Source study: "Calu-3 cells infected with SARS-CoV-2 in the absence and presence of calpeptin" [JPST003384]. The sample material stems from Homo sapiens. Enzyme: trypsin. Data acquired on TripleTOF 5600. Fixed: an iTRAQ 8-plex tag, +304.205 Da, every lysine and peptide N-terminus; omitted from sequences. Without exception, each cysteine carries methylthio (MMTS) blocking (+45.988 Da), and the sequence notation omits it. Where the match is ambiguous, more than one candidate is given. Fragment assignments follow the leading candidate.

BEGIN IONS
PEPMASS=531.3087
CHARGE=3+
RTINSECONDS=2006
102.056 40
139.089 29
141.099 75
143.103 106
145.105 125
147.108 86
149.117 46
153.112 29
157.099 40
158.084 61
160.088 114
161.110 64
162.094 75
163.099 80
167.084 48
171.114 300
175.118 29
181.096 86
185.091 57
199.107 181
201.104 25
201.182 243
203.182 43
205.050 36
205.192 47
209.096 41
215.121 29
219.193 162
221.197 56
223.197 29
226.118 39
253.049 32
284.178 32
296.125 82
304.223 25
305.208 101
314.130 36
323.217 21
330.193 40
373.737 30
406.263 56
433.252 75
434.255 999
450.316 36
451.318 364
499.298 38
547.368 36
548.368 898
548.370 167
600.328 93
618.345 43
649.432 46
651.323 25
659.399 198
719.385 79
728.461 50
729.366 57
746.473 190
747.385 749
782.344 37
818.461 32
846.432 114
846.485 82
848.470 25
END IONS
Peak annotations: 451.318 is y(1), 548.370 is y(2), 746.473 is y(4), 373.737 is y(4)++, 434.255 is b(1), 618.345 is b(3), 747.385 is b(4), 728.461 is y(4)-H2O, 600.328 is b(3)-H2O, 729.366 is b(4)-H2O, 406.263 is a(1), 719.385 is a(4), 102.056 is Imm-E
Potential peptides:
#1 EPSEVPTPK | secure, 99%
PTMs: only the fixed ones
Precursor error: -2.2 ppm
Intensity explained: 40%
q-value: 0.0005
Source protein: High mobility group protein HMG-I/HMG-Y (HMGA1, P17096)
Protein's organism: Homo sapiens
Observed mass: 1590.904 Da